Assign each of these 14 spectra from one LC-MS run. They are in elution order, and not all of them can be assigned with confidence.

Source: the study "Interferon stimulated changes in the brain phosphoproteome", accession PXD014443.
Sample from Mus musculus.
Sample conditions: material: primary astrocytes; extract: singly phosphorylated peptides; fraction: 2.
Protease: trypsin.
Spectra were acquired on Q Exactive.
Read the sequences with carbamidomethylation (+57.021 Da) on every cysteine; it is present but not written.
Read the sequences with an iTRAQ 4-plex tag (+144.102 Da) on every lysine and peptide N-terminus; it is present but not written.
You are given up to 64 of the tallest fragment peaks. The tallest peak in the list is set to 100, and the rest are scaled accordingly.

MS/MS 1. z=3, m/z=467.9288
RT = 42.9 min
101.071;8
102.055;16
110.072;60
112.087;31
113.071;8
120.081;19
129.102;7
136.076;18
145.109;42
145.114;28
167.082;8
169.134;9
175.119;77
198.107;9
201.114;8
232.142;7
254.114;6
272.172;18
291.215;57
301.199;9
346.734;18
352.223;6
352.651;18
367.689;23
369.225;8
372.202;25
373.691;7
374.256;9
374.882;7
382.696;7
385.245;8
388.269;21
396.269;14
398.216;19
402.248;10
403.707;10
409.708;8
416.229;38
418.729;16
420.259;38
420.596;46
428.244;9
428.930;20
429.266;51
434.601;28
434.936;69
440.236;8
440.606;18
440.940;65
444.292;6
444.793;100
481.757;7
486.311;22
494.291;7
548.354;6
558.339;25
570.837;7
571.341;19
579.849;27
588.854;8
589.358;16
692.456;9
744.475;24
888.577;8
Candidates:
* STT[Phospho]PVKEK (confidence 95%)
* ST[Phospho]TPVKEK (confidence 5%)
The doubt is over which residue is modified.
Formula: C50[13C]9H105N13[15N]3O20P | Intensity explained: 28%
Annotated peaks, assuming the first: 102.055 imm E; 145.109 whole tag; 232.142 b1; 291.215 y1; 346.734 y3++; 396.269 y4++; 402.248 y2-H2O; 416.229 b3-H3PO4; 420.259 y2; 444.793 y5++; 486.311 y6-H3PO4++; 692.456 y3; 888.577 y5

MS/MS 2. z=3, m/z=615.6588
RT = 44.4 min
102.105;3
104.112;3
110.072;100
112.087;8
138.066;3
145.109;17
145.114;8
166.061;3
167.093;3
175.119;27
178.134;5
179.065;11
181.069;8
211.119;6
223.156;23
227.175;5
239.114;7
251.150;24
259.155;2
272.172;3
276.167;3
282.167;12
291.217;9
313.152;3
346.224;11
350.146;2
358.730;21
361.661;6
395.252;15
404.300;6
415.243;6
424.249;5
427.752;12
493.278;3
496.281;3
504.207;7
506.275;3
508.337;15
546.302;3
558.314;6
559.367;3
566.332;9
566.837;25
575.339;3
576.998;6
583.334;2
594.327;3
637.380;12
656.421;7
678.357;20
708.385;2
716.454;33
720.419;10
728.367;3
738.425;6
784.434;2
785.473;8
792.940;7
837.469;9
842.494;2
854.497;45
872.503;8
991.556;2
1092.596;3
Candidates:
* HLLETHSS[Phospho]PAKTR (confidence 98%)
Formula: C71[13C]6H130N23[15N]2O25P | Intensity explained: 48%
Annotated peaks: 110.072 imm H; 112.087 imm R-NH3; 145.109 whole tag; 175.119 y1; 211.119 internal TH-CO; 227.175 internal LL; 239.114 internal TH; 276.167 y2; 282.167 b1; 358.730 y5++; 395.252 b2; 508.337 b3; 637.380 b4; 716.454 y5; 720.419 b5-H2O; 738.425 b5; 785.473 y6-H3PO4; 872.503 y7-H3PO4

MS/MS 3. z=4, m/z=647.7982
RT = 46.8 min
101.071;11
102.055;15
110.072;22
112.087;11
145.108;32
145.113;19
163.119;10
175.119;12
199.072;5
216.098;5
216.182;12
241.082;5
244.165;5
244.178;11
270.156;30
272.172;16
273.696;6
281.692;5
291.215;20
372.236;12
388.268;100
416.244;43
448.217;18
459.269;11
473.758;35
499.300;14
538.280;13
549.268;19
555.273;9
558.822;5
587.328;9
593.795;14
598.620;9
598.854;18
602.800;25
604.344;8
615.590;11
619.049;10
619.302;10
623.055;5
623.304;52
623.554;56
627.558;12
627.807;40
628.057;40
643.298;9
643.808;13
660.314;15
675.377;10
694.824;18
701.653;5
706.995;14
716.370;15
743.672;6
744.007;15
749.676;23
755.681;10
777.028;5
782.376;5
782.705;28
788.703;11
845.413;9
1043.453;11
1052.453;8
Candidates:
* VQSQEETRS[Phospho]DEEDRASEPK (confidence 90%)
* VQSQEET[Phospho]RSDEEDRASEPK (confidence 5%)
The doubt is over which residue is modified.
Formula: C95[13C]6H167N30[15N]2O45P | Intensity explained: 55%
Annotated peaks, assuming the first: 101.071 imm Q; 102.055 imm E; 112.087 imm R-NH3; 145.108 whole tag; 216.098 internal QS; 216.182 a1; 244.178 b1; 291.215 y1; 372.236 b2; 388.268 y2; 416.244 y6++; 459.269 b3; 473.758 y7++; 499.300 y3-H2O; 538.280 y8++; 587.328 b4; 593.795 y9-H2O++; 602.800 y9++; 604.344 y4; 623.304 precursor-H3PO4++++; 623.554 precursor-H3PO4++++ iso1; 643.298 precursor-H2O++++; 643.808 b10-H3PO4++; 660.314 y10++; 675.377 y5; 694.824 y11-H3PO4++; 716.370 b5; 845.413 b6

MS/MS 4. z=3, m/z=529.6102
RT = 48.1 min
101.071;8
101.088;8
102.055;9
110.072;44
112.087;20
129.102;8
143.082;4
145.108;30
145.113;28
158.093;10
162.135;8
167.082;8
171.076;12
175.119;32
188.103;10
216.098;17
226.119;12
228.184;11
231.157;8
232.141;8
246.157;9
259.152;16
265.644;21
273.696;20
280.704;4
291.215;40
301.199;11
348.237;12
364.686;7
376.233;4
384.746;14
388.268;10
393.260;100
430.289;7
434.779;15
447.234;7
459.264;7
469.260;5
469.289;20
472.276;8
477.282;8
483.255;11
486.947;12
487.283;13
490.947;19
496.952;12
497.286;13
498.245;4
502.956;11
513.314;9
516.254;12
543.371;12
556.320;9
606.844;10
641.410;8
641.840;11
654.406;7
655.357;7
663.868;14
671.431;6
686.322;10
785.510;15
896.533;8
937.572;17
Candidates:
* NTSSST[Phospho]PQLRK (confidence 85%)
* NTSS[Phospho]STPQLRK (confidence 10%)
The doubt is over which residue is modified.
Formula: C57[13C]6H112N19[15N]2O24P | Intensity explained: 38%
Annotated peaks, assuming the first: 101.071 imm Q; 112.087 imm R-NH3; 145.108 whole tag; 231.157 a1; 259.152 b1; 280.704 y3++; 291.215 y1; 384.746 y5-NH3++; 393.260 y5++; 430.289 y2-NH3; 434.779 y6-H3PO4++; 447.234 b3; 496.952 precursor-H3PO4+++; 497.286 precursor-H3PO4+++ iso1; 516.254 b4-H2O; 543.371 y3-NH3; 671.431 y4-NH3; 785.510 y5

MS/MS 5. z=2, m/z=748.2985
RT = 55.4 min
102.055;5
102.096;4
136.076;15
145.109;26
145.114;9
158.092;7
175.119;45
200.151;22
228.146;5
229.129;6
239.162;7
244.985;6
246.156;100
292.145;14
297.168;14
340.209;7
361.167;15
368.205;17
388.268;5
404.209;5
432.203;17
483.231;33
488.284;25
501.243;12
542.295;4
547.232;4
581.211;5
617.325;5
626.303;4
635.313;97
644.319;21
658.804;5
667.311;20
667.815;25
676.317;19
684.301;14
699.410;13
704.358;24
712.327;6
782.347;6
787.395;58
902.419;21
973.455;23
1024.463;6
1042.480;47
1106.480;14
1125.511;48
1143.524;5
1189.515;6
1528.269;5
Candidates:
* M[Oxidation]S[Phospho]ADM[Oxidation]SEIEAR (confidence 99%)
Formula: C52[13C]3H95N15[15N]O26PS2 | Intensity explained: 45%
Annotated peaks: 102.055 imm E; 145.109 whole tag; 158.092 y1-NH3; 175.119 y1; 228.146 y2-H2O; 229.129 y2-NH3; 246.156 y2; 292.145 b1; 361.167 b2-H3PO4; 432.203 b3-H3PO4; 488.284 y4; 547.232 b4-H3PO4; 581.211 b4-CH4SO; 617.325 y5; 704.358 y6; 787.395 y7-CH4SO; 902.419 y8-CH4SO; 973.455 y9-CH4SO; 1106.480 y10-H3PO4

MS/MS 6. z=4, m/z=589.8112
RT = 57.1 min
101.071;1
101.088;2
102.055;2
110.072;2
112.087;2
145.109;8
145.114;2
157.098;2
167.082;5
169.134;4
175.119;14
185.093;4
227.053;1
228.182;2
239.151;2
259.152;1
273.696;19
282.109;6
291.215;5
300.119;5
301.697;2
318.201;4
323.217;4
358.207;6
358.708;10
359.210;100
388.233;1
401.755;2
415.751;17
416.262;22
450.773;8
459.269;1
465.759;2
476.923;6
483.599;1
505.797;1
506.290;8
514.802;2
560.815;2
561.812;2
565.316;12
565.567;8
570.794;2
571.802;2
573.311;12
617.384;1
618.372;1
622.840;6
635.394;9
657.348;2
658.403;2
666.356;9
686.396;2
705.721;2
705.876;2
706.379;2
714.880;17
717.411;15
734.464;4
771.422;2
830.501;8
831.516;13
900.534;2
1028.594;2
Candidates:
* NAKDIPSDTQS[Phospho]PVSTKR (confidence 99%)
Formula: C88[13C]9H167N27[15N]3O35P | Intensity explained: 69%
Annotated peaks: 101.071 imm Q; 112.087 imm R-NH3; 145.109 whole tag; 157.098 internal PS-CO; 167.082 internal PS-H2O; 175.119 y1; 185.093 internal PS; 259.152 b1; 282.109 internal PSD-H2O; 300.119 internal PSD; 301.697 b3++; 318.201 y4++; 359.210 b4++; 388.233 internal KD; 415.751 b5++; 416.262 y6++; 450.773 y7-H3PO4++; 459.269 internal AKD; 514.802 y8-H3PO4++; 617.384 y4-H2O; 618.372 y4-NH3; 622.840 y10-H3PO4++; 635.394 y4; 666.356 y11-H3PO4++; 714.880 y12-H3PO4++; 717.411 b4; 734.464 y5; 771.422 y13-H3PO4++; 830.501 b5; 831.516 y6; 900.534 y7-H3PO4; 1028.594 y8-H3PO4

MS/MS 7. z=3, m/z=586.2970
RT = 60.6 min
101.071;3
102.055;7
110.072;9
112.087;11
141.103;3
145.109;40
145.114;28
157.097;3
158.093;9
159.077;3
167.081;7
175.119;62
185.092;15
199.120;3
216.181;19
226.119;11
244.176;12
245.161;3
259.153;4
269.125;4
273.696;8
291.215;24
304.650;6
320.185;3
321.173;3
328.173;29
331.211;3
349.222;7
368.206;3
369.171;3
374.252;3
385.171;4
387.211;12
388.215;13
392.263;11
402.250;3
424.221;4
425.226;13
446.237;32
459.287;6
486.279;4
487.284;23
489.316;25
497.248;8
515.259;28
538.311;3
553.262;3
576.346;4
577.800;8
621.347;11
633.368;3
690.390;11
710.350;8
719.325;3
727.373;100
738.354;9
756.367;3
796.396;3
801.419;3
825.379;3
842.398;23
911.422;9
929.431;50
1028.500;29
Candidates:
* GGS[Phospho]PLTTTQGGSPTK (confidence 99%)
Formula: C65[13C]6H122N19[15N]2O28P | Intensity explained: 22%
Annotated peaks: 101.071 imm Q; 145.109 whole tag; 245.161 y3++; 259.153 b2; 291.215 y1; 328.173 b3-H3PO4; 374.252 y2-H2O; 392.263 y2; 425.226 b4-H3PO4; 489.316 y3; 538.311 b5-H3PO4; 576.346 y4; 633.368 y5; 690.390 y6; 719.325 b6-H2O; 801.419 y7-NH3

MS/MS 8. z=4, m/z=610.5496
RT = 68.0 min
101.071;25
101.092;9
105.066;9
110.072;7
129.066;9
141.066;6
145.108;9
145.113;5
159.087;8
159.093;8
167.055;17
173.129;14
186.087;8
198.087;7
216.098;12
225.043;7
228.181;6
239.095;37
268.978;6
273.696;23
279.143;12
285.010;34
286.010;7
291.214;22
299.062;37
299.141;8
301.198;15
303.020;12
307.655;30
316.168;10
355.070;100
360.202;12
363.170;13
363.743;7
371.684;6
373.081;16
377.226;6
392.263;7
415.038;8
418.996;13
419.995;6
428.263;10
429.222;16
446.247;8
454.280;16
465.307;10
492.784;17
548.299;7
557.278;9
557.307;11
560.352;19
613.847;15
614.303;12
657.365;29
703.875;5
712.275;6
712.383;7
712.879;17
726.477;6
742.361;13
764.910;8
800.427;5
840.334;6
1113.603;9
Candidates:
* TNS[Phospho]QGQASQSLEEEKYK (confidence 95%)
Formula: C91[13C]9H164N26[15N]3O39P | Intensity explained: 34%
Annotated peaks: 101.071 imm Q; 145.108 whole tag; 291.214 y1; 360.202 b2; 363.743 y3++; 428.263 y4++; 429.222 b3-H3PO4; 454.280 y2; 492.784 y5++; 548.299 y6-H2O++; 557.278 b4-H3PO4; 557.307 y6++; 613.847 y7++; 614.303 b5-H3PO4; 657.365 y8++; 712.275 b5; 712.383 y9-H2O++; 712.879 y9-NH3++; 726.477 y3; 742.361 b6-H3PO4; 764.910 y10++; 800.427 y11++; 840.334 b6; 1113.603 y6

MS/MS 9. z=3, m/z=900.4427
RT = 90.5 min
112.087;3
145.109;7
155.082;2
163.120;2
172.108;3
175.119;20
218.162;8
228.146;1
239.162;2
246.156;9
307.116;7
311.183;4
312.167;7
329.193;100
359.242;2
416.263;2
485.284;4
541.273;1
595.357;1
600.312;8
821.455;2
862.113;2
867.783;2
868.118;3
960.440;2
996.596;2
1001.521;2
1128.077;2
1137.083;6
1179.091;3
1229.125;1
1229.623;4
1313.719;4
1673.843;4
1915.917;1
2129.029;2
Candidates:
* TLGS[Phospho]DSTGDTSEKELLRPDPGR (confidence 90%)
Formula: C103[13C]6H184N31[15N]2O44P | Intensity explained: 82%
Annotated peaks: 112.087 imm R-NH3; 145.109 whole tag; 155.082 internal PG; 175.119 y1; 218.162 a1; 246.156 b1; 311.183 y3-H2O; 312.167 y3-NH3; 329.193 y3; 359.242 b2; 416.263 b3; 485.284 b4-H3PO4; 541.273 y5; 600.312 b5-H3PO4; 821.455 y13++; 867.783 precursor-H3PO4+++; 868.118 precursor-H3PO4+++ iso1; 960.440 b9-H3PO4; 1001.521 y17++; 1137.083 b19-H3PO4++

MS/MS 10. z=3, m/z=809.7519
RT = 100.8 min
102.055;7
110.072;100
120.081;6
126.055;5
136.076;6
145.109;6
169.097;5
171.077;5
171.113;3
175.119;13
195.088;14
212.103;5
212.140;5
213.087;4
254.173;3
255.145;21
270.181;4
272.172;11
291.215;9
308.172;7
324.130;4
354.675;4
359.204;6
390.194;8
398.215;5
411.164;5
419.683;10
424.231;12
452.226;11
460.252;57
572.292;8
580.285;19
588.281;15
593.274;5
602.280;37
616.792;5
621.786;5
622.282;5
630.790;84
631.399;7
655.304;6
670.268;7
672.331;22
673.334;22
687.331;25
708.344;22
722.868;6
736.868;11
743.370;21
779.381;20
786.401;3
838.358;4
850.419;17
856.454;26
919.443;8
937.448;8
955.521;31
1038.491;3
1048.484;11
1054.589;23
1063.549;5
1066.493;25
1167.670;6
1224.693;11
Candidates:
* SGYQQAASEHGLVVIAPDTSPR (confidence 99%)
Formula: C102[13C]3H167N30[15N]O35 | Intensity explained: 84%
Annotated peaks: 102.055 imm E; 110.072 imm H; 136.076 imm Y; 145.109 whole tag; 169.097 internal AP; 171.113 internal GL; 175.119 y1; 195.088 internal HG; 213.087 internal PD; 255.145 y2-NH3; 270.181 internal GLV; 272.172 y2; 308.172 internal HGL; 324.130 internal EHG; 359.204 y3; 411.164 internal SEHG; 424.231 a3; 452.226 b3; 460.252 y4; 580.285 b4; 593.274 b10-H2O++; 602.280 b10++; 621.786 b11-H2O++; 622.282 b11-NH3++; 630.790 b11++; 655.304 y6-NH3; 672.331 y6; 687.331 b12++; 708.344 b5; 736.868 b13++; 743.370 y7; 779.381 b6; 786.401 b14++; 850.419 b7; 856.454 y8; 919.443 b8-H2O; 937.448 b8; 955.521 y9; 1038.491 a9; 1048.484 b9-H2O; 1054.589 y10; 1066.493 b9; 1167.670 y11; 1224.693 y12

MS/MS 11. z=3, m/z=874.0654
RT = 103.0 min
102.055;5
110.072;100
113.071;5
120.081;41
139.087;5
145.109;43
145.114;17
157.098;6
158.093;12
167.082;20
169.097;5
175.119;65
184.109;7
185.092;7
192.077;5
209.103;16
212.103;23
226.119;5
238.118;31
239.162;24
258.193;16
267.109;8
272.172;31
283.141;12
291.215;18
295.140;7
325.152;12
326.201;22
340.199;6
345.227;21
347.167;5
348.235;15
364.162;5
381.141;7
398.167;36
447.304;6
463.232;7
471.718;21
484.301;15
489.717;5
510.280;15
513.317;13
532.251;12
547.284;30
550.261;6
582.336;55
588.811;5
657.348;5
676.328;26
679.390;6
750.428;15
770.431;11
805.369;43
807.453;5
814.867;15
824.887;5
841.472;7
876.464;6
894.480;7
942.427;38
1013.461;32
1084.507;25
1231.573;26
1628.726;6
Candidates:
* ISPAS[Phospho]PAGSPNADFAAHEESLGDR (confidence 99%)
Formula: C105[13C]3H167N31[15N]O42P | Intensity explained: 72%
Annotated peaks: 102.055 imm E; 110.072 imm H; 120.081 imm F; 145.109 whole tag; 157.098 internal SP-CO; 158.093 y1-NH3; 167.082 internal SP-H2O; 169.097 internal PA; 175.119 y1; 184.109 internal PN-CO; 185.092 internal SP; 209.103 internal AH; 212.103 internal PN; 226.119 internal PAG; 258.193 b1; 267.109 internal HE; 283.141 internal PNA; 345.227 b2; 347.167 y3; 398.167 internal PNAD; 471.718 y8++; 513.317 b4; 547.284 y5; 582.336 b5-H3PO4; 676.328 y6; 679.390 b6-H3PO4; 750.428 b7-H3PO4; 805.369 y7; 807.453 b8-H3PO4; 814.867 y15++; 894.480 b9-H3PO4; 942.427 y8; 1013.461 y9; 1084.507 y10; 1231.573 y11; 1628.726 y15

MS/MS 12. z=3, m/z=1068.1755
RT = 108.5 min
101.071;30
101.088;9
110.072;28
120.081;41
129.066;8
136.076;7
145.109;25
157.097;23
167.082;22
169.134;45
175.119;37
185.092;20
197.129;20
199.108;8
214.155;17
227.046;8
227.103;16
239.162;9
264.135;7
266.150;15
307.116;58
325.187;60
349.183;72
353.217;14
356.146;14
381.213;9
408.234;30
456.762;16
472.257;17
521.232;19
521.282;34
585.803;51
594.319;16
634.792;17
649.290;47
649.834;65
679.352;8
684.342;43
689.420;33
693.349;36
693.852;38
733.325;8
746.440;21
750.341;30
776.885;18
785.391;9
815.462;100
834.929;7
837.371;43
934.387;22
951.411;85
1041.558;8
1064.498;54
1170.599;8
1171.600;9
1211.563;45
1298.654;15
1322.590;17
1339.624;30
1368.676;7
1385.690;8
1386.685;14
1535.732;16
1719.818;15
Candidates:
* TNGKGS[Phospho]PEEQSPSPVQFINSTGAGDSSR (confidence 90%)
Formula: C124[13C]6H209N38[15N]2O52P | Intensity explained: 82%
Annotated peaks: 101.071 imm Q; 120.081 imm F; 129.066 internal GA; 145.109 whole tag; 157.097 internal SP-CO; 167.082 internal SP-H2O; 169.134 internal PV-CO; 175.119 y1; 185.092 internal SP; 197.129 internal PV; 199.108 internal PE-CO; 227.103 internal PE; 325.187 internal PVQ; 349.183 y3; 356.146 internal PEE; 381.213 internal PSPV; 408.234 b6-H3PO4++; 456.762 b7-H3PO4++; 472.257 internal PVQF; 521.232 y5; 521.282 b8-H3PO4++; 585.803 b9-H3PO4++; 634.792 b9++; 649.290 y7; 649.834 b10-H3PO4++; 689.420 b4; 693.349 b11-H3PO4++; 693.852 b11-H3PO4++ iso1; 746.440 b5; 750.341 y8; 785.391 b13-H3PO4++; 815.462 b6-H3PO4; 837.371 y9; 934.387 y10-NH3; 951.411 y10; 1041.558 b8-H3PO4; 1064.498 y11; 1170.599 b9-H3PO4; 1171.600 b9-H3PO4 iso1; 1211.563 y12; 1298.654 b10-H3PO4; 1322.590 y13-NH3; 1339.624 y13; 1385.690 b11-H3PO4; 1535.732 y15; 1719.818 y17

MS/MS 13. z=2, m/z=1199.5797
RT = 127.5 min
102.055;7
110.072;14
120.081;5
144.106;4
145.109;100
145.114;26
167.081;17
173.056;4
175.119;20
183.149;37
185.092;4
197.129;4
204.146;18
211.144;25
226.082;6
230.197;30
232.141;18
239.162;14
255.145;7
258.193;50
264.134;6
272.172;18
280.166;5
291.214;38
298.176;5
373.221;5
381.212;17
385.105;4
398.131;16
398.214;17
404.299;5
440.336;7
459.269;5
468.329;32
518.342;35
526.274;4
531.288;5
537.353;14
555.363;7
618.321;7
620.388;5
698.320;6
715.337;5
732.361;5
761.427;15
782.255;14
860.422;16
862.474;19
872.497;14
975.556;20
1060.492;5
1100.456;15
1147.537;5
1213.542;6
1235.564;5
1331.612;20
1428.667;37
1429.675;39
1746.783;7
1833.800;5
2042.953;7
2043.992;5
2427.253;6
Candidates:
* IPISTFS[Phospho]PPSSAEQNSSATPR (confidence 75%)
* IPIST[Phospho]FSPPSSAEQNSSATPR (confidence 20%)
* IPIS[Phospho]TFSPPSSAEQNSSATPR (confidence 5%)
The doubt is over which residue is modified.
Annotated peaks, assuming the first: 102.055 imm E; 120.081 imm F; 145.109 whole tag; 175.119 y1; 230.197 a1; 255.145 y2-NH3; 258.193 b1; 272.172 y2; 280.166 internal PIS-H2O; 298.176 internal PIS; 373.221 y3; 440.336 a3; 468.329 b3; 531.288 y5; 537.353 b4-H2O; 555.363 b4; 618.321 y6; 715.337 y7-NH3; 732.361 y7; 860.422 y8; 872.497 b7-H3PO4; 1060.492 y10; 1147.537 y11; 1331.612 y13; 1428.667 y14; 1429.675 y14 iso1; 2042.953 y20-H3PO4

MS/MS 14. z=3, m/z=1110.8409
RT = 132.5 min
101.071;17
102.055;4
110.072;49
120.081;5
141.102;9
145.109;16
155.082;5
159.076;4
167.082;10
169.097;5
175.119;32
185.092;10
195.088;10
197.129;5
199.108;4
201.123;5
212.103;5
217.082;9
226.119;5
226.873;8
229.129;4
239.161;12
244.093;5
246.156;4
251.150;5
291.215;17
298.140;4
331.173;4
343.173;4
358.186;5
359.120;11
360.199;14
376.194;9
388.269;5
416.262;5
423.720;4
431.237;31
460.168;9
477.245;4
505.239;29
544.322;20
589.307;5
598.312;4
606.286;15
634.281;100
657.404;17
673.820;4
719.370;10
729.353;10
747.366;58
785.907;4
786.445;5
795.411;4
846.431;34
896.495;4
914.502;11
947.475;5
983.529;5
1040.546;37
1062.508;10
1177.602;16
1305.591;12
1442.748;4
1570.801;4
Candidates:
* SGSEEIVTDAGDLQAGTS[Phospho]LHGS[Phospho]QELLANAR (confidence 50%)
* SGSEEIVTDAGDLQAGT[Phospho]SLHGS[Phospho]QELLANAR (confidence 45%)
The doubt is over which residue is modified.
Annotated peaks, assuming the first: 101.071 imm Q; 102.055 imm E; 110.072 imm H; 145.109 whole tag; 159.076 internal GT; 175.119 y1; 195.088 internal HG; 201.123 internal VT; 217.082 internal SE; 229.129 y2-NH3; 244.093 internal DAG; 246.156 y2; 251.150 internal LH; 343.173 y3-NH3; 358.186 b3-H2O; 359.120 internal DAGD; 360.199 y3; 376.194 b3; 431.237 y4; 477.245 a4; 505.239 b4; 544.322 y5; 589.307 y11-H3PO4++; 606.286 a5; 634.281 b5; 657.404 y6; 719.370 a6; 729.353 b6-H2O; 747.366 b6; 786.445 y7; 846.431 b7; 896.495 y8-H2O; 914.502 y8; 947.475 b8; 983.529 y9-H3PO4; 1040.546 y10-H3PO4; 1062.508 b9; 1177.602 y11-H3PO4; 1305.591 b12